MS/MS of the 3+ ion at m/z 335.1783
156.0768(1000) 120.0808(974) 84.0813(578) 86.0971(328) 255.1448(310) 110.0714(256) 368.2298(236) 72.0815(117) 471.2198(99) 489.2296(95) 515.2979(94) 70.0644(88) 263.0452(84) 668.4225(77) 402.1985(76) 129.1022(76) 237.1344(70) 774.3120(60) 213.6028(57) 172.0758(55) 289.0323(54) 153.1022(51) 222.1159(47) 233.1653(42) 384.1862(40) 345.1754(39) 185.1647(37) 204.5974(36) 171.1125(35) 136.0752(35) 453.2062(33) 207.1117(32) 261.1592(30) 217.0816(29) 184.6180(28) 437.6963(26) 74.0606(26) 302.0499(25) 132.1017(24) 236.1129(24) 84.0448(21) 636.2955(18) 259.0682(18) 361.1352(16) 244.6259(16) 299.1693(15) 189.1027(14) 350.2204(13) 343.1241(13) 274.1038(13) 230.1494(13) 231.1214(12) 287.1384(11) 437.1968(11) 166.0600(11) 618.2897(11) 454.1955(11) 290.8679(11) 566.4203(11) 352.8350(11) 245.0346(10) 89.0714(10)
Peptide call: KTDGSFLVH
ID confidence: 99%
Molecular formula: C45H70N12O14
Calculated mass: 1002.5134 Da
Precursor error: -0.4 ppm
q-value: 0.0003
Assigned peaks:
| m/z | ion |
|---|---|
| 156.0768 | y1 |
| 120.0808 | Imm-F |
| 84.0813 | Imm-K-NH3 |
| 86.0971 | Imm-L/I |
| 255.1448 | y2 |
| 110.0714 | Imm-H |
| 368.2298 | y3 |
| 72.0815 | Imm-V |
| 471.2198 | b5-H2O |
| 489.2296 | b5 |
| 515.2979 | y4 |
| 402.1985 | b4 |
| 237.1344 | y2-H2O |
| 233.1653 | internal FL-CO |
| 384.1862 | b4-H2O |
| 345.1754 | b3 |
| 261.1592 | internal FL |
| 217.0816 | internal TD |
| 184.6180 | y3²⁺ |
| 74.0606 | Imm-T |
| 236.1129 | b5-H2O²⁺ |
| 636.2955 | b6 |
| 361.1352 | internal TDGS |
| 350.2204 | y3-H2O |
| 274.1038 | internal TDG |
| 230.1494 | b2 |
| 618.2897 | b6-H2O |

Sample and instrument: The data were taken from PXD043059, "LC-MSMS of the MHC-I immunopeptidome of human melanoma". The sample under study is from Homo sapiens. Sample conditions: extract: MHC class I immunoprecipitated peptides. Keep in mind that nobody digested this sample with a protease before measuring it. Instrument of acquisition: orbitrap.